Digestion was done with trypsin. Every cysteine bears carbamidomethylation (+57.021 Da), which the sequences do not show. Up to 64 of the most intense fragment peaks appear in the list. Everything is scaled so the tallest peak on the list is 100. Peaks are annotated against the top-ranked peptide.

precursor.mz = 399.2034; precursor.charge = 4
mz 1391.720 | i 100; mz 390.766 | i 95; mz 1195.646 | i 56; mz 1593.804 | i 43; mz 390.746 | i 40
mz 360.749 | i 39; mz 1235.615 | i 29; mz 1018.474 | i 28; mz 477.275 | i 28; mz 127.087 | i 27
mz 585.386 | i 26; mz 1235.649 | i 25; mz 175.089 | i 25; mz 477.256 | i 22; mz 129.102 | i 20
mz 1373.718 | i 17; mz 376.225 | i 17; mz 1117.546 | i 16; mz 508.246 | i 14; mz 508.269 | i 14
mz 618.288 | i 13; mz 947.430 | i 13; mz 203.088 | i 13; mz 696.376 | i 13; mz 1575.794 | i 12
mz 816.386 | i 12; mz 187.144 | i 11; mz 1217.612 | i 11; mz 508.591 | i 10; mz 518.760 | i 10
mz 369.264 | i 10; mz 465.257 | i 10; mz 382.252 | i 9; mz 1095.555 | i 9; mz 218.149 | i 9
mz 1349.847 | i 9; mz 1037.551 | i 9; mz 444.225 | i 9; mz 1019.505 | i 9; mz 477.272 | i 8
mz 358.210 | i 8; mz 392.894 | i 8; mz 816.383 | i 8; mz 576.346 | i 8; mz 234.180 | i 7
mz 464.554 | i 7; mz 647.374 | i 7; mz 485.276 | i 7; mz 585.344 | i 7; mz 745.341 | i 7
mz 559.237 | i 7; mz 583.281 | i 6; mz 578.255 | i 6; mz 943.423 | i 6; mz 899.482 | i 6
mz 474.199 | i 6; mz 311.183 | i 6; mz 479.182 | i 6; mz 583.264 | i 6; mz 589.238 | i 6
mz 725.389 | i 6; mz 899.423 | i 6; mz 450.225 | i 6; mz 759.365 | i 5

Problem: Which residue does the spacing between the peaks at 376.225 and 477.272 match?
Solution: The separation is 101.047, consistent with threonine (T) at residue mass 101.048.

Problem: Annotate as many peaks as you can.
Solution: 218.149 = y2, 376.225 = y4, 477.272 = y5, 576.346 = y6, 647.374 = y7, 899.482 = y9, 450.225 = y9²⁺, 518.760 = y10²⁺, 1235.615 = y12, 618.288 = y12²⁺, 1391.720 = y14, 696.376 = y14²⁺, 464.554 = y14³⁺, 508.246 = y15³⁺, 203.088 = b2, 947.430 = b9, 474.199 = b9²⁺, 1018.474 = b10, 1117.546 = b11, 129.102 = y1-H2O, 358.210 = y4-H2O, 1019.505 = y10-NH3, 1217.612 = y12-H2O, 1373.718 = y14-H2O, 175.089 = a2, 1593.804 = prec

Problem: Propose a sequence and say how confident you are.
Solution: AMGVAQHHDAVTGTAK
Confidence in the match: near certain, 99%